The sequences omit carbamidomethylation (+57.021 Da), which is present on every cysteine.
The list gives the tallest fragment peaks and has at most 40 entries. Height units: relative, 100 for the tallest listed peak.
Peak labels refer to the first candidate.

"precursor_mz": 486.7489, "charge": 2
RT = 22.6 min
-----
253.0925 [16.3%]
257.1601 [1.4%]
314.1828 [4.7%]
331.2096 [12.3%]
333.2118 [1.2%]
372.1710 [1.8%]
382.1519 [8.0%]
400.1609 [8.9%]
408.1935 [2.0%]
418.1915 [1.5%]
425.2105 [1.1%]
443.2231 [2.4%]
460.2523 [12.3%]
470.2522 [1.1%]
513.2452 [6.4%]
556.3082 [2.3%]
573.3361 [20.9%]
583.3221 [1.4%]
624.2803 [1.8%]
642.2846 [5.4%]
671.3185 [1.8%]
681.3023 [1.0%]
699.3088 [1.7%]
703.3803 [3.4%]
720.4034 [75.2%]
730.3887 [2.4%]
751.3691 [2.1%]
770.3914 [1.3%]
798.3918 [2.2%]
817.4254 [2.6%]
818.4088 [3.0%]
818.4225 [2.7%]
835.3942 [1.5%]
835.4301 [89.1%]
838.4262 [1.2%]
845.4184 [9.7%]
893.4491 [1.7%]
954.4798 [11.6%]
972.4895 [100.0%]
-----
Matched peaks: {"972.49": "parent", "835.43": "y7", "720.40": "y6", "573.34": "y5", "253.09": "b2", "331.21": "y3", "460.25": "y4", "400.16": "b3", "382.15": "b3-H2O", "513.25": "b4", "642.28": "b5", "314.18": "y3-NH3", "703.38": "y6-NH3", "818.41": "y7-NH3", "818.42": "y7-H2O iso1", "817.43": "y7-H2O", "443.22": "y4-NH3", "556.31": "y5-NH3", "372.17": "a3", "671.32": "a6", "624.28": "b5-H2O", "699.31": "b6", "257.16": "y2-NH3", "681.30": "b6-H2O"}
Likeliest peptide: HDFIEGVR (99%)
Elemental formula: C43H65N13O13 | Calculated mass: 971.4825 Da | Explained intensity: 90% | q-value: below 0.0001 | From protein: 3-hydroxyisobutyryl-CoA hydrolase (CCNA_01414, A0A0H3C7V7)

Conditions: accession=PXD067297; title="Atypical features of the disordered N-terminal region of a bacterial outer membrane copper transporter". The analysed material came from Caulobacter vibrioides NA1000. The sample: strain: NA1000; medium: PYE. Digestion protease: trypsin. MS/MS acquired on timsTOF Pro.